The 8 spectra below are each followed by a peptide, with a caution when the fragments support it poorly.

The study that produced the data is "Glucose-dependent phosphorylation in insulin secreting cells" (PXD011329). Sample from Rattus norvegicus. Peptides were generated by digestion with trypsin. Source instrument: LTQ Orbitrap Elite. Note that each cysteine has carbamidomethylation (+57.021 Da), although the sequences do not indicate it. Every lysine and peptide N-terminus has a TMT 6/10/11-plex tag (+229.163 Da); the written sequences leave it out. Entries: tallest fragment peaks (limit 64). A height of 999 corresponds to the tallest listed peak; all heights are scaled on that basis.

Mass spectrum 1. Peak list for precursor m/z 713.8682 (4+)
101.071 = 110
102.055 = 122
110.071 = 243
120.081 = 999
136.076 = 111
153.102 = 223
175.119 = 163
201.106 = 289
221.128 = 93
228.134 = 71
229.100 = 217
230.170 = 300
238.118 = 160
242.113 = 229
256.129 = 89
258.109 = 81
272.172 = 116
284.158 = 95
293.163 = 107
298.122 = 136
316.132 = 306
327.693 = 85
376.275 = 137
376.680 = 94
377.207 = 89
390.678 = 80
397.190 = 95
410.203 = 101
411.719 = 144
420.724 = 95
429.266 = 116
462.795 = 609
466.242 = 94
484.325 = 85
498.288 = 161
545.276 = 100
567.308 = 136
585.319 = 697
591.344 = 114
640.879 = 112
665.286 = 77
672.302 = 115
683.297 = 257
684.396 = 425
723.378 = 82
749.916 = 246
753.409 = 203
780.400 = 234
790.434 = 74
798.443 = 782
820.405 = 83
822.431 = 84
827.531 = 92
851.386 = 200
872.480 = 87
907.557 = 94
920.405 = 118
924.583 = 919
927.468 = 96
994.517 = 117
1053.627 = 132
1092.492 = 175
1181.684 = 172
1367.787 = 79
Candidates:
1. AQS(ph)SPASATFPMSVQEPPTKPR (confidence 80%)
2. AQSS(ph)PASATFPMSVQEPPTKPR (confidence 15%)
The peaks do not settle the modification site.
Protein's organism: Rattus norvegicus
Ion assignments for the first candidate: {"imm F": 120.08, "y6": 924.58, "y12++": 798.44, "b4-H3PO4": 585.32, "y6++": 462.80, "y10++": 684.40, "internal-PMS": 316.13, "tag ion": 230.17, "internal-PM-CO": 201.11, "b4": 683.30, "y11++": 749.92, "internal-PM": 229.10, "b6-H3PO4": 753.41, "b6": 851.39, "b9-H2O": 1092.49, "y8": 1181.68, "y1": 175.12, "b3-H3PO4": 498.29, "internal-SPA-H2O": 238.12, "internal-PMS-H2O": 298.12, "y7": 1053.63, "imm E": 102.06, "b7-H2O": 920.41, "b2": 429.27, "y2": 272.17, "internal-PMSVQE": 672.30, "y8++": 591.34, "y9++": 640.88, "imm Q": 101.07, "y6-NH3": 907.56, "y5": 827.53, "internal-SPA": 256.13, "internal-QE": 258.11, "y10": 1367.79, "b4-H2O": 665.29, "internal-VQ": 228.13}

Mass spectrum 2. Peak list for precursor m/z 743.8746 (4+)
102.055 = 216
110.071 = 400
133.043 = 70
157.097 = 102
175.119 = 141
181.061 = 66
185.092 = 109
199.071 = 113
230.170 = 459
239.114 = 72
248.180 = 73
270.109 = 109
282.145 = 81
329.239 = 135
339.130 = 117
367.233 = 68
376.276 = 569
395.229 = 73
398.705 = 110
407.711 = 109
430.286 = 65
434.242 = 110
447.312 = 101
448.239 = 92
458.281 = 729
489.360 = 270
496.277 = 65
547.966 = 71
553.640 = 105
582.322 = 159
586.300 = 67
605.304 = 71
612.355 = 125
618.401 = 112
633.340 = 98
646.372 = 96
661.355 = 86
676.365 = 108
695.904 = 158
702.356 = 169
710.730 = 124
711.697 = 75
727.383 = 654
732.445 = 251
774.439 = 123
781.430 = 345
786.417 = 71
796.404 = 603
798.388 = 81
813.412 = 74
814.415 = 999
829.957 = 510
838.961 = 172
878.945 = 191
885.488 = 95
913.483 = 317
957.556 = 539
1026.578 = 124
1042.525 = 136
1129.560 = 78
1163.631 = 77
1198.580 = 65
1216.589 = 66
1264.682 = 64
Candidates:
1. VEPGDSVESSPPSITHS(ph)PQNELK (confidence 99%)
Calculated monoisotopic mass: 2971.4582 Da; Cleavages seen: 14 of 22; Protein's organism: Rattus norvegicus
Ion assignments: {"b6": 814.42, "b2": 458.28, "b5": 727.38, "b6-H2O": 796.40, "y1": 376.28, "y6": 957.56, "y13-H3PO4++": 829.96, "tag ion": 230.17, "imm H": 110.07, "y12-H3PO4++": 781.43, "b7": 913.48, "y2": 489.36, "y4": 732.45, "imm E": 102.06, "y13++": 878.95, "y8-H3PO4++": 582.32, "b8": 1042.53, "b1": 329.24, "b4": 612.36, "y7-H3PO4": 1026.58, "y3": 618.40, "internal-PGD": 270.11, "internal-SP": 185.09, "internal-SP-CO": 157.10, "a7": 885.49, "internal-SPP": 282.15, "b9": 1129.56, "y8-H3PO4": 1163.63, "internal-PPSI": 395.23, "internal-TH": 239.11, "a6": 786.42, "y13+++": 586.30, "b10": 1216.59, "b10-H2O": 1198.58, "internal-PPSIT": 496.28, "a2": 430.29, "y9-H3PO4": 1264.68}

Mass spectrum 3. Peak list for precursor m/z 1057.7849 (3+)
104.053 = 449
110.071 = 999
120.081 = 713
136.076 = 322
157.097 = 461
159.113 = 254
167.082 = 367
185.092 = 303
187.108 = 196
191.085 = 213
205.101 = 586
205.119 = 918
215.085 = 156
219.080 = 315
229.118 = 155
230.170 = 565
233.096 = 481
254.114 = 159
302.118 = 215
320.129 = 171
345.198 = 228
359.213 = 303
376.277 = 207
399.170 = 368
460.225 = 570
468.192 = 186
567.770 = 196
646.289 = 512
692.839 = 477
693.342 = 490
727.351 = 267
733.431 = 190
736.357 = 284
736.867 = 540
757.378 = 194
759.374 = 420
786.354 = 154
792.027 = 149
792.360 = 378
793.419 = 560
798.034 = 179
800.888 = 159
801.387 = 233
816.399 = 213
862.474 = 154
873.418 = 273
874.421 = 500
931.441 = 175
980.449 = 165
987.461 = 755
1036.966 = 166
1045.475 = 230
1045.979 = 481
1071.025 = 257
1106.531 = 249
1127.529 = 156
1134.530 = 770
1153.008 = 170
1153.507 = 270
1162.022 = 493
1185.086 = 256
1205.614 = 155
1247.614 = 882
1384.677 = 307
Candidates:
1. DDGELGGNFLHSFQNDNYS(ph)PSMTMSV (confidence 65%)
2. DDGELGGNFLHSFQNDNYSPS(ph)MTMSV (confidence 20%)
The peaks do not settle the modification site.
Protein's organism: Rattus norvegicus
Ion assignments for the first candidate: {"imm H": 110.07, "y2": 205.12, "b10": 1247.61, "b9": 1134.53, "b8": 987.46, "imm F": 120.08, "internal-MT-CO": 205.10, "b2": 460.23, "tag ion": 230.17, "b4": 646.29, "b11++ M+1": 693.34, "internal-MT": 233.10, "b17++ M+1": 1045.98, "b11++": 692.84, "internal-PS-CO": 157.10, "imm M": 104.05, "b5": 759.37, "internal-PS-H2O": 167.08, "imm Y": 136.08, "internal-SM": 219.08, "b11": 1384.68, "internal-PS": 185.09, "b12++": 736.36, "b7": 873.42, "b12-H2O++": 727.35, "a9": 1106.53, "b13-H2O++ M+1": 801.39, "b17++": 1045.48, "b1": 345.20, "internal-SMT-H2O": 302.12, "internal-SM-CO": 191.09, "b6": 816.40, "y2-H2O": 187.11, "internal-SMT": 320.13, "b17-NH3++": 1036.97, "b13-H2O++": 800.89, "internal-MT-H2O": 215.09}

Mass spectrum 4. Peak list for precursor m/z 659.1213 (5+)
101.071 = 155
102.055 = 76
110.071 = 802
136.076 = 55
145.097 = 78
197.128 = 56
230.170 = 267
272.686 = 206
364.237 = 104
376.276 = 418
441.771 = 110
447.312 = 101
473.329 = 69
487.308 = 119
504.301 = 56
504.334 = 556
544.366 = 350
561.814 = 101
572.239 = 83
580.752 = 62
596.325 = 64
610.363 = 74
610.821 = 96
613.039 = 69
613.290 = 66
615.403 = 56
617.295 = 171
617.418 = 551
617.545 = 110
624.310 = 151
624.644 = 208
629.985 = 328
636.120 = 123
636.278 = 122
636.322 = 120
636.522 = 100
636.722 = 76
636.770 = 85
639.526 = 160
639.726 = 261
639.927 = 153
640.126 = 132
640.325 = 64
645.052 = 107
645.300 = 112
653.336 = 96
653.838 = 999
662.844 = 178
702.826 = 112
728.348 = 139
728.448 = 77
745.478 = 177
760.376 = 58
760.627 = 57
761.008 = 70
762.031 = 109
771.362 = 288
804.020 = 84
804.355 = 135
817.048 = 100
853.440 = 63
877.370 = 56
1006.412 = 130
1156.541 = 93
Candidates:
1. KYQEDS(ph)DPERSDYEEHQLQK (confidence 95%)
Calculated monoisotopic mass: 3290.5701 Da; Cleavages seen: 9 of 19; Protein's organism: Rattus norvegicus
Ion assignments: {"b7-H3PO4++": 653.84, "imm H": 110.07, "y2": 504.33, "y3": 617.42, "y1": 376.28, "y13+++": 629.99, "tag ion": 230.17, "prec-H3PO4^5 M+1": 639.73, "y4": 745.48, "prec-H3PO4^5": 639.53, "imm Q": 101.07, "prec-H3PO4^5 M+2": 639.93, "b15+++ M+1": 804.36, "prec-H3PO4^5 M+3": 640.13, "y2-NH3": 487.31, "b7++": 702.83, "y5++": 441.77, "b5++": 561.81, "b15-H3PO4++": 1156.54, "b15+++": 804.02, "y4-NH3": 728.45, "imm E": 102.06, "b14+++": 761.01, "b6-H3PO4++": 596.33, "b4++": 504.30, "imm Y": 136.08}

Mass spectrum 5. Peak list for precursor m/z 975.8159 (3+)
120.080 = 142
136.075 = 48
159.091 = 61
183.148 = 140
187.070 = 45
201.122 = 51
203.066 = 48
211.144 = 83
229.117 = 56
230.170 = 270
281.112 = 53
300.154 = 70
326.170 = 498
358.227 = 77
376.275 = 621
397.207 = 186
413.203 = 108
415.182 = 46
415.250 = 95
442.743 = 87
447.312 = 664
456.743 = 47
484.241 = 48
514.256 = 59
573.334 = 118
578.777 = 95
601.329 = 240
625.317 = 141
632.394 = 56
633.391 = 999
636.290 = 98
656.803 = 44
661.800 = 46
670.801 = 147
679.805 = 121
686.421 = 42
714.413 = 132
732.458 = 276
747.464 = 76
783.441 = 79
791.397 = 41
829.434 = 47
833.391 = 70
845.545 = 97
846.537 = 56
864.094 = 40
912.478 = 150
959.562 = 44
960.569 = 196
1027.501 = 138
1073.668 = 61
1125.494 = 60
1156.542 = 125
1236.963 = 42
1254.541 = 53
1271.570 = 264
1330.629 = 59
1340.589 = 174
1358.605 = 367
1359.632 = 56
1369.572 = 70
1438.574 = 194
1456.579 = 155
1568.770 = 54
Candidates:
1. GAGWLS(ph)EDEDSPLDALDLVWAK (confidence 99%)
Calculated monoisotopic mass: 2924.4251 Da; Cleavages seen: 11 of 21; Protein's organism: Rattus norvegicus
Ion assignments: {"y3": 633.39, "y2": 447.31, "y1": 376.28, "internal-PLD": 326.17, "b11-H3PO4": 1358.61, "y4": 732.46, "tag ion": 230.17, "b10-H3PO4": 1271.57, "b4": 601.33, "y6": 960.57, "b11-H2O": 1438.57, "internal-PLDA": 397.21, "b11": 1456.58, "b7-H3PO4": 912.48, "internal-PLDALD": 625.32, "internal-PL-CO": 183.15, "b8-H3PO4": 1027.50, "b5": 714.41, "b9-H3PO4": 1156.54, "a4": 573.33, "internal-DSPL": 413.20, "y5": 845.55, "b3": 415.25, "internal-PL": 211.14, "b6-H3PO4": 783.44, "b2": 358.23, "internal-LDA": 300.15, "imm W": 159.09, "internal-LD": 229.12, "internal-LD-CO": 201.12, "internal-DS": 203.07, "internal-DALD": 415.18, "internal-DA": 187.07, "a5": 686.42}

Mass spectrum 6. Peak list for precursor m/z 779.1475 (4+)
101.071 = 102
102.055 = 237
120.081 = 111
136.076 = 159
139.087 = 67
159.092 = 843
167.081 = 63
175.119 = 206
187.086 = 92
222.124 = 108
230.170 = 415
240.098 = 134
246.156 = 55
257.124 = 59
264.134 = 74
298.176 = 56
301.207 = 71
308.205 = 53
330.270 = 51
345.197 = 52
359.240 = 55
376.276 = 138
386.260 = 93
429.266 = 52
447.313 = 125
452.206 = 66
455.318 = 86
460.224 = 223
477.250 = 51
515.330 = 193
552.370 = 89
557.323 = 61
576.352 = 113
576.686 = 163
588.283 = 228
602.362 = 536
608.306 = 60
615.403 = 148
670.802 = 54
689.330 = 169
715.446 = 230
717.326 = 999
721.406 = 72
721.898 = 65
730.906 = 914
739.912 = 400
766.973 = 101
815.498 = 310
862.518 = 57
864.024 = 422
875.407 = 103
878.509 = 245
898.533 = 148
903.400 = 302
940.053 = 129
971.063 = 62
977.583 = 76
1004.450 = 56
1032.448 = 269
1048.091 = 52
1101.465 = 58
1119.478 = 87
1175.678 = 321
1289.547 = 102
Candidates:
1. DDQEWESTS(ph)PPKPTVYISGVIAR (confidence 98%)
Calculated monoisotopic mass: 3112.5524 Da; Cleavages seen: 19 of 22; Protein's organism: Rattus norvegicus
Ion assignments: {"b4": 717.33, "imm W": 159.09, "y6": 602.36, "y14++": 864.02, "tag ion": 230.17, "y11": 1175.68, "y13++": 815.50, "b5": 903.40, "b6": 1032.45, "y8": 878.51, "imm E": 102.06, "y7": 715.45, "b3": 588.28, "b2": 460.22, "y1": 175.12, "y5": 515.33, "a4": 689.33, "y14+++ M+1": 576.69, "imm Y": 136.08, "y15-H3PO4++": 898.53, "y14+++": 576.35, "a5": 875.41, "imm Q": 101.07, "b9-H3PO4": 1289.55, "y12++": 766.97, "internal-PPK": 552.37, "b7": 1119.48, "internal-PK": 455.32, "y9": 977.58, "b7-H2O": 1101.47, "a6": 1004.45, "internal-PTV": 298.18, "y3": 359.24, "y2": 246.16, "b1": 345.20}

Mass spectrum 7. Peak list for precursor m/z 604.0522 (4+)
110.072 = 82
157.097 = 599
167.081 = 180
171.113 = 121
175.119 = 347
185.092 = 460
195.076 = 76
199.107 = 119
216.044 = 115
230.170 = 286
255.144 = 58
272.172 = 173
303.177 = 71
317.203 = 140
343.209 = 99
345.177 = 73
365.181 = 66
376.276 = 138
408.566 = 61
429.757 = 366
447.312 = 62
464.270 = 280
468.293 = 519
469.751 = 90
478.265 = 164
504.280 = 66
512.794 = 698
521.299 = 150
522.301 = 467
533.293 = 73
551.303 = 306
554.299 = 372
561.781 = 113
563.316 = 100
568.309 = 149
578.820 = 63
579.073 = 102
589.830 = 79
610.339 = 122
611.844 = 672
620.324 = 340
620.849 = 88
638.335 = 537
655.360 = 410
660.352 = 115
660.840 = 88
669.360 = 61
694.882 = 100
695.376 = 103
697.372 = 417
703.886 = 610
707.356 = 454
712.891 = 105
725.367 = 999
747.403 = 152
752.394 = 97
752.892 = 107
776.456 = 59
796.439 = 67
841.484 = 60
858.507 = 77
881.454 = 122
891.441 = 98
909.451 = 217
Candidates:
1. SFSSSPSPSPTPS(ph)PHRPPVR (confidence 98%)
Calculated monoisotopic mass: 2412.1790 Da; Cleavages seen: 10 of 19
Ion assignments: {"b5": 725.37, "y9-H3PO4++": 512.79, "y11-H3PO4++": 611.84, "y13-H3PO4++": 703.89, "internal-SP-CO": 157.10, "b4": 638.34, "y4": 468.29, "internal-SP": 185.09, "b5-H2O": 707.36, "a5": 697.37, "y12-H3PO4++": 655.36, "y7++": 429.76, "y1": 175.12, "b4-H2O": 620.32, "b3": 551.30, "tag ion": 230.17, "b2": 464.27, "b7": 909.45, "internal-SP-H2O": 167.08, "y14-H3PO4++": 747.40, "b1": 317.20, "a4": 610.34, "a7": 881.45, "internal-PT-CO": 171.11, "internal-PT": 199.11, "y9++": 561.78, "y10-H3PO4++": 563.32, "b7-H2O": 891.44, "imm H": 110.07, "y7": 858.51, "b3-H2O": 533.29, "y7-NH3": 841.48}

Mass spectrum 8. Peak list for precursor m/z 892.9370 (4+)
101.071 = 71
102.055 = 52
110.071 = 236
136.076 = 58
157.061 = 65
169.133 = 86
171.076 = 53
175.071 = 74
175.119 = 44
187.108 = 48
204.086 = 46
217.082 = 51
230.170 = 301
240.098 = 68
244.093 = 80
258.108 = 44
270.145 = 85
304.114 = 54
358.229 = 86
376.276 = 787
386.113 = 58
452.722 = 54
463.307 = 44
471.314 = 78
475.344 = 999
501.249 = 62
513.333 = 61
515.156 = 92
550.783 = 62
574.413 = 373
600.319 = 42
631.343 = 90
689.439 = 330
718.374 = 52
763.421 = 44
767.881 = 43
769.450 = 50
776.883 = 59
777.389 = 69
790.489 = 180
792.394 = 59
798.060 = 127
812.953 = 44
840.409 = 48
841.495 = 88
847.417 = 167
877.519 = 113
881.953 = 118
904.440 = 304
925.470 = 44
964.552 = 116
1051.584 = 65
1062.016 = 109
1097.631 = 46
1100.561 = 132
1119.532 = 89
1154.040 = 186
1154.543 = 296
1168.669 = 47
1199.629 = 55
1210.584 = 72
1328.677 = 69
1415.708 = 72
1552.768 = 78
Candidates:
1. QICSEGPVVESHPLSTGDDS(ph)LSSSTDVVK (confidence 95%)
Calculated monoisotopic mass: 3567.7057 Da; Cleavages seen: 23 of 28; Protein's organism: Rattus norvegicus
Ion assignments: {"y2": 475.34, "y1": 376.28, "y3": 574.41, "y4": 689.44, "b6": 904.44, "tag ion": 230.17, "b20-H3PO4++ M+1": 1154.54, "imm H": 110.07, "b20-H3PO4++": 1154.04, "y5": 790.49, "b5": 847.42, "b8": 1100.56, "b14++": 881.95, "y7": 964.55, "y6": 877.52, "b18++": 1062.02, "b3": 631.34, "b19++": 1119.53, "b1": 358.23, "b2": 471.31, "b12": 1552.77, "internal-SS": 175.07, "b11": 1415.71, "b21-H3PO4++": 1210.58, "imm Q": 101.07, "b10": 1328.68, "b12++ M+1": 777.39, "y8": 1051.58, "internal-SS-H2O": 157.06, "b12++": 776.88, "b9": 1199.63, "internal-STD": 304.11, "imm E": 102.06, "b4": 718.37, "internal-SE": 217.08, "b15++": 925.47, "b12-H2O++": 767.88}